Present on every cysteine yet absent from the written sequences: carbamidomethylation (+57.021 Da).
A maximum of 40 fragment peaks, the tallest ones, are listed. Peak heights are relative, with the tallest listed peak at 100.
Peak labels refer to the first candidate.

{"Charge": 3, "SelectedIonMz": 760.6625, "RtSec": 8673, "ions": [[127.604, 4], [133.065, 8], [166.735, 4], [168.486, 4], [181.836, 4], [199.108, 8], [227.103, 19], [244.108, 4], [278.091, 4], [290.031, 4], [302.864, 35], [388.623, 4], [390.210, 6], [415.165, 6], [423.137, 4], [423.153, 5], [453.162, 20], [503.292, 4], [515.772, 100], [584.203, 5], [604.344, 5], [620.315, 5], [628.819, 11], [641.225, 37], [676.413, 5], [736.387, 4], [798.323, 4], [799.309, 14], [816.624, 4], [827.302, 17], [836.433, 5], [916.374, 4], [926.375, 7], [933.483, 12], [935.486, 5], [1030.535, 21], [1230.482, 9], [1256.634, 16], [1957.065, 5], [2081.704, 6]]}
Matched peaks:
- 390.210: y4
- 503.292: y5 +L
- 604.344: y6 +T
- 836.433: y8 +TM
- 933.483: y9 +P
- 1030.535: y10 +P
- 515.772: y10++
- 1256.634: y12 +PE
- 628.819: y12++
- 453.162: b4-H3PO4
- 584.203: b5-H3PO4
- 641.225: b6-H3PO4
- 827.302: b7-H3PO4
- 926.375: b8-H3PO4
- 199.108: int. PT
- 227.103: int. PE
- 244.108: int. GW
- 415.165: int. PEMG
Top hit: (ac)-S(ph)DPEMGWVPEPPTMTLGASR
Estimated confidence: confident
Mods: acetylation on the N-terminus and phosphorylation on S1
Chemical formula: C95H147N24O35PS2
Calculated monoisotopic mass: 2278.9640 Da
Mass error: +0.7 ppm
Explained intensity: 68%
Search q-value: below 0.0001
Protein: Copine-6 (CPNE6, O95741)
Organism: Homo sapiens
Precursor neutral mass: 2278.966 Da
Order not fixed by the main ion series: S1-V8, P9-E10, T13-M14, G17-R20

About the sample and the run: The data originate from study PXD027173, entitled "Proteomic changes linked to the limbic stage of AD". In terms of species, the sample is from Homo sapiens. Experimental condition: material: brain tissue, entorhinal cortex; clinical group: Alzheimer's disease (Braak stage III-IV); extract: Fe(III)-IMAC phosphopeptide enrichment. Peptides were generated by digestion with trypsin. Instrument: Q Exactive HF (fragmentation by HCD).